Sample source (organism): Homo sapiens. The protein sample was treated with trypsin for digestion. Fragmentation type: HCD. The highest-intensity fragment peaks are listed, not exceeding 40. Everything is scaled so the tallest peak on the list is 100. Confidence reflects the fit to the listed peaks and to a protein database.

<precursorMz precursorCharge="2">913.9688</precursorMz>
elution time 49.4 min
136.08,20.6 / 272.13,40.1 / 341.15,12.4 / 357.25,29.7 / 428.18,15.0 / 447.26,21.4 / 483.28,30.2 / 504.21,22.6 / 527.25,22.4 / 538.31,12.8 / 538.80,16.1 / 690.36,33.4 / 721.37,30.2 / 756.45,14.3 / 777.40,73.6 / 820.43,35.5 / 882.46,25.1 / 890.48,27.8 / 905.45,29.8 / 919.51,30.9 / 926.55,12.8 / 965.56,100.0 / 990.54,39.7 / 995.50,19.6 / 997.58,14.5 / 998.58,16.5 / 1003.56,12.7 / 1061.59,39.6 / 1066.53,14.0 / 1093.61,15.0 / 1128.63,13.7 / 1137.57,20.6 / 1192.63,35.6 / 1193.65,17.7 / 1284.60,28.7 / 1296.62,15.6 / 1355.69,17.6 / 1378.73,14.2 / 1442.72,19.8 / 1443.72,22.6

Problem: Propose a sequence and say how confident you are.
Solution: EAALSYMAAVVNANM[Oxidation]KK, confident

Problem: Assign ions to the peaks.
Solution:
* 272.13 = b(3)+
* 990.54 = y(9)+
* 1061.59 = y(10)+
* 1192.63 = y(11)+
* 820.43 = y(7)+
* 919.51 = y(8)+
* 721.37 = y(6)+
* 905.45 = precursor-NH3++
* 1443.72 = y(13)+ isotope
* 136.08 = Imm-Y
* 1442.72 = y(13)+
* 1355.69 = y(12)+
* 998.58 = y(10)-CH4SO+ isotope
* 997.58 = y(10)-CH4SO+
* 756.45 = y(7)-CH4SO+
* 1378.73 = y(13)-CH4SO+
* 1128.63 = y(11)-CH4SO+
* 926.55 = y(9)-CH4SO+